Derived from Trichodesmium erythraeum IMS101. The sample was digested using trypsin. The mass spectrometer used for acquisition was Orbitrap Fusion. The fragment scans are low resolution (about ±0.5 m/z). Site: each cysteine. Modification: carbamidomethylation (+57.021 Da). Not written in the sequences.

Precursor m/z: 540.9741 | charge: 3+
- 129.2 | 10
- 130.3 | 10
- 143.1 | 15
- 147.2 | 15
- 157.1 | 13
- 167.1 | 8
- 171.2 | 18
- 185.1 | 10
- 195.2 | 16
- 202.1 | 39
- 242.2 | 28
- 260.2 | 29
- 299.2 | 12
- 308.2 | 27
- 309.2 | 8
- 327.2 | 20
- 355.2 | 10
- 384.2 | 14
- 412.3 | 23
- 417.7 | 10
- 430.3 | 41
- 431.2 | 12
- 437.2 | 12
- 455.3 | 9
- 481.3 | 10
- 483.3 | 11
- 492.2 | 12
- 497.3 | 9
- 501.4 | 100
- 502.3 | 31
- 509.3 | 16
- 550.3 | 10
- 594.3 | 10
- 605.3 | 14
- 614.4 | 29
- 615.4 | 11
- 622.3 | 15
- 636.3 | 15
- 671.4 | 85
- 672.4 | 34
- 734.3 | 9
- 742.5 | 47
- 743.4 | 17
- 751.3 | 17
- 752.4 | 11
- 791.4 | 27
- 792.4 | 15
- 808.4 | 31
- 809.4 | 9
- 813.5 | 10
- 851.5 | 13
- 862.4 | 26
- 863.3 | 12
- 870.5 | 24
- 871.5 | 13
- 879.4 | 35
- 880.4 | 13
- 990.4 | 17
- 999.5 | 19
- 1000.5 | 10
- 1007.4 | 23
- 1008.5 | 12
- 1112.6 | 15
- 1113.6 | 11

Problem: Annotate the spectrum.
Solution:
y1 +K	147.2
y2 +I	260.2
y4 +GL	430.3
y5 +A	501.4
y6 +I	614.4
y7 +G	671.4
y8 +A	742.5
y9 +A	813.5
y10 +G	870.5
y11 +E	999.5
y12 +L	1112.6
b2 +SN	202.1
b5 +IGH	509.3
b6 +L	622.3
b7 +E	751.3
b8 +G	808.4
b9 +A	879.4
b11 +AG	1007.4
y2-H2O	242.2
y4-H2O	412.3
y5-H2O	483.3
b2-NH3	185.1
b5-NH3	492.2
b6-NH3	605.3
a6	594.3
y3-H2O or b4-NH3	355.2
y4 iso1	431.2
y5 iso1	502.3
y6 iso1	615.4
y7 iso1	672.4
y8 iso1	743.4
b7 iso1	752.4
b8 iso1	809.4
y10 iso1	871.5
b9 iso1	880.4
y11 iso1	1000.5
b11 iso1	1008.5
y12 iso1	1113.6

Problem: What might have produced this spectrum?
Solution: SNIGHLEGAAGIAGLIK
Probability correct: 99%